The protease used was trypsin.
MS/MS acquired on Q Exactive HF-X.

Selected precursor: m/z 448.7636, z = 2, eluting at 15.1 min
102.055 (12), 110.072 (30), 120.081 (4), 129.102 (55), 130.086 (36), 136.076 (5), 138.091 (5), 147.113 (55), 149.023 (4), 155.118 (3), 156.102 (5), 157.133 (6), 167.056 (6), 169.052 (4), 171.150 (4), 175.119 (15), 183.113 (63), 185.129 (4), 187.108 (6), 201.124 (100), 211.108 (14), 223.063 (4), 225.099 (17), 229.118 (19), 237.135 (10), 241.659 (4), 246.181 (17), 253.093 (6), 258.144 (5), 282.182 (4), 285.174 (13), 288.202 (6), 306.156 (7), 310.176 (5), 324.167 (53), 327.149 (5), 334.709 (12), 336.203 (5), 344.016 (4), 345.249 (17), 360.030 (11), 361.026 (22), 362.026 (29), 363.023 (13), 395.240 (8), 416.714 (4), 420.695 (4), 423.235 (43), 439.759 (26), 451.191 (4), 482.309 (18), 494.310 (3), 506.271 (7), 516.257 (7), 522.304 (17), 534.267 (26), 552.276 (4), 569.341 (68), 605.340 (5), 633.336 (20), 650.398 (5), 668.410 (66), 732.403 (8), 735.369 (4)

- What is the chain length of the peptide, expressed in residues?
  Number of residues: 8.

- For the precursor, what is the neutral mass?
  895.513 Da, found by subtracting 1.00728 from the m/z and multiplying the difference by 2.

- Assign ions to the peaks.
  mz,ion
147.11,y1 +K
246.18,y2 +V
345.25,y3 +V
482.31,y4 +H
241.66,y4 2+
569.34,y5 +S
285.17,y5 2+
668.41,y6 +V
334.71,y6 2+
229.12,b2 +EV
552.28,b5 +VSH
129.10,y1-H2O
130.09,y1-NH3
650.40,y6-H2O
211.11,b2-H2O
310.18,b3-H2O
534.27,b5-H2O
633.34,b6-H2O
732.40,b7-H2O
102.06,a1
201.12,a2
439.76,prec-H2O 2+
187.11,int(VS)
225.10,int(SH)
237.14,int(HV)
306.16,int(VSH-H2O)
324.17,int(VSH)
336.20,int(HVV)
423.24,int(VVSH)
110.07,imm. H

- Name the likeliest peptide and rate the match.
  EVVSHVVK [confident, 99%]

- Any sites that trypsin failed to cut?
  No missed cleavages.

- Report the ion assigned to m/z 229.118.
  The peak at m/z 229.118 is assigned to b2, which represents the first 2 residues (EV), charge 1+.